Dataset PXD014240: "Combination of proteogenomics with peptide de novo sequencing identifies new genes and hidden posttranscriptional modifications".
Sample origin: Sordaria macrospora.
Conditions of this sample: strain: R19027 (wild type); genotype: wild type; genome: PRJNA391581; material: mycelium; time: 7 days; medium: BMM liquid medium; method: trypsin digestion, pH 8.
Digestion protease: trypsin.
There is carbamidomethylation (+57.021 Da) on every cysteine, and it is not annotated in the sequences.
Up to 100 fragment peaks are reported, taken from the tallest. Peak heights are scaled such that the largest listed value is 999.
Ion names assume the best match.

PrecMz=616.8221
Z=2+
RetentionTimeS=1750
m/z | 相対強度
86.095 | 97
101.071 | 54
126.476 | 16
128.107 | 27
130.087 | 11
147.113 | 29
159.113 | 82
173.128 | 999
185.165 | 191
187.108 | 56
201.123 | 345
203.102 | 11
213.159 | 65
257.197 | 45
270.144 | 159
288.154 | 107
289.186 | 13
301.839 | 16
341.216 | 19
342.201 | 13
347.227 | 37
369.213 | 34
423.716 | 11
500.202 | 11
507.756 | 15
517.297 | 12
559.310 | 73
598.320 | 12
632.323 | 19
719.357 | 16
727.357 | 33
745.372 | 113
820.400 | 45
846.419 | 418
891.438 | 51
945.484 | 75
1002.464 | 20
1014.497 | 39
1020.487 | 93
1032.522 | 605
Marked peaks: Imm-L/I at 86.095, y1-NH3 at 130.087, y1 at 147.113, int VS-CO at 159.113, a2 at 173.128, int VS at 187.108, b2 at 201.123, b3-H2O at 270.144, b3 at 288.154, y3 at 347.227, b4-H2O at 369.213, y8 2+ at 423.716, y10-H2O 2+ at 507.756, y5 at 559.310, y6-H2O at 598.320, y7-H2O at 727.357, y7 at 745.372, y8 at 846.419, y9 at 945.484, y10-H2O at 1014.497, y10 at 1032.522
Ranking:
* TVSVTEGPDSLK (near certain)
Mods: none
Monoisotopic mass: 1231.6296 Da
Precursor error: +0.0 ppm
Bond coverage: 7 of 11
Protein's organism: Sordaria macrospora
Observed mass: 1231.630 Da
Order not fixed by the main ion series: T1-V2, E6-G7, P8-D9, S10-L11